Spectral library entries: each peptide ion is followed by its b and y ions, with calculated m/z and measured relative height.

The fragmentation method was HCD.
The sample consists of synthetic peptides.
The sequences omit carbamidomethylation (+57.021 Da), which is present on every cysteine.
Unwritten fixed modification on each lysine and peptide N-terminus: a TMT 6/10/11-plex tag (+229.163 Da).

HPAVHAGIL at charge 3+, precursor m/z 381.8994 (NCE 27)
[
132.102(19%) y1
184.118(4%) b1^2
245.186(3%) y2
268.163(4%) b3^2
317.697(3%) b4^2
367.229(26%) b1
386.227(53%) b5^2
389.235(5%) y8^2
421.745(27%) b6^2
450.256(100%) b7^2
506.798(5%) b8^2
535.319(8%) b3
634.387(20%) b4
680.409(1%) y7
]

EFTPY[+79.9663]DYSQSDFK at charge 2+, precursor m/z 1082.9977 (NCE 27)
[
359.213(22%) b1
376.276(20%) y1
506.281(36%) b2
523.344(69%) y2
607.329(100%) b3
638.371(4%) y3
725.403(12%) y4
779.837(4%) y10^2
853.462(5%) y5
940.494(8%) y6
947.411(4%) b5
1062.438(36%) b6
1103.557(39%) y7
1218.584(3%) y8
1558.666(49%) y10
1642.651(21%) b11
1659.714(12%) y11
1789.720(4%) b12
1806.782(6%) y12
]

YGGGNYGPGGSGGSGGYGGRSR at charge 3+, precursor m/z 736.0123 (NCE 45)
[
175.119(19%) y1
262.151(19%) y2
266.651(4%) y5^2
348.183(7%) y6^2
376.694(7%) y7^2
405.204(11%) y8^2
448.720(7%) y9^2
477.231(7%) y10^2
505.742(11%) y11^2
549.258(4%) y12^2
564.298(4%) b4
577.768(4%) y13^2
606.279(4%) y14^2
654.806(15%) y15^2
678.341(100%) b5
683.316(11%) y16^2
695.358(4%) y6
764.848(11%) y17^2
841.404(7%) b6
898.426(15%) b7
]

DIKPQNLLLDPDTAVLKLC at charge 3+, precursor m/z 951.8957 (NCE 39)
[
179.048(3%) y1
292.133(2%) y2
345.197(26%) b1
408.273(20%) b3^2
456.800(3%) b4^2
458.281(10%) b2
520.829(19%) b5^2
577.850(100%) b6^2
634.392(65%) b7^2
649.390(20%) y3
690.934(31%) b8^2
747.476(8%) b9^2
762.474(18%) y4
804.990(26%) b10^2
815.539(13%) b3
861.543(6%) y5
911.030(2%) b12^2
932.580(4%) y6
1033.628(6%) y7
1040.651(2%) b5
1148.655(2%) y8
1154.693(5%) b6
1245.707(15%) y9
1267.777(2%) b7
1360.734(3%) y10
1380.861(2%) b8
1473.818(2%) y11
1608.973(2%) b10
]

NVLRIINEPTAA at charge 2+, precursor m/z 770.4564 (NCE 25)
[
161.092(4%) y2
262.140(2%) y3
359.193(42%) y4
469.821(3%) b6^2
488.235(4%) y5
526.843(7%) b7^2
556.366(2%) b3
591.364(81%) b8^2
602.278(4%) y6
639.890(17%) b9^2
690.414(52%) b10^2
725.933(100%) b11^2
825.551(3%) b5
938.635(5%) b6
984.547(3%) y9
1052.678(6%) b7
1181.720(17%) b8
]

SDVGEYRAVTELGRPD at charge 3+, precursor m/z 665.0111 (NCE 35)
[
134.045(1%) y1
231.098(88%) y2
317.202(9%) b1
387.199(3%) y3
432.229(70%) b2
444.220(10%) y4
518.767(22%) b7^2
531.298(16%) b3
554.285(4%) b8^2
557.304(37%) y5
588.319(60%) b4
603.819(9%) b9^2
638.836(100%) y11^2
654.343(6%) b10^2
686.347(12%) y6
703.357(3%) y12^2
717.362(97%) b5
718.865(37%) b11^2
775.407(12%) b12^2
781.402(39%) y14^2
787.394(31%) y7
803.917(19%) b13^2
838.916(4%) y15^2
880.425(9%) b6
886.463(15%) y8
957.500(22%) y9
]

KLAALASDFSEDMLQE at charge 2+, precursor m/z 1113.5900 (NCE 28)
[
276.119(13%) y2
389.203(5%) y3
587.428(4%) b1
614.887(11%) b8^2
688.421(3%) b9^2
700.512(4%) b2
731.937(4%) b10^2
771.549(5%) b3
796.458(11%) b11^2
842.586(5%) b4
851.345(4%) y7
853.972(100%) b12^2
919.492(82%) b13^2
955.670(7%) b5
976.034(81%) b14^2
1026.708(5%) b6
1040.063(71%) b15^2
1228.767(8%) b8
1375.835(6%) b9
1706.937(3%) b12
]

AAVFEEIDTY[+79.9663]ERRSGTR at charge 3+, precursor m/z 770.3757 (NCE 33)
[
175.119(15%) y1
288.664(5%) y5^2
301.207(16%) b1
333.188(4%) y3
366.715(29%) y6^2
372.244(13%) b2
420.220(11%) y4
471.313(18%) b3
576.321(5%) y5
603.275(100%) y9^2
618.381(9%) b4
660.788(6%) y10^2
717.330(25%) y11^2
747.424(21%) b5
781.852(9%) y12^2
867.403(4%) b12^2
876.466(26%) b6
919.907(4%) y14^2
969.441(4%) y15^2
989.551(3%) b7
1004.960(8%) y16^2
1068.004(7%) b16^2
1104.578(37%) b8
1577.697(4%) b11
]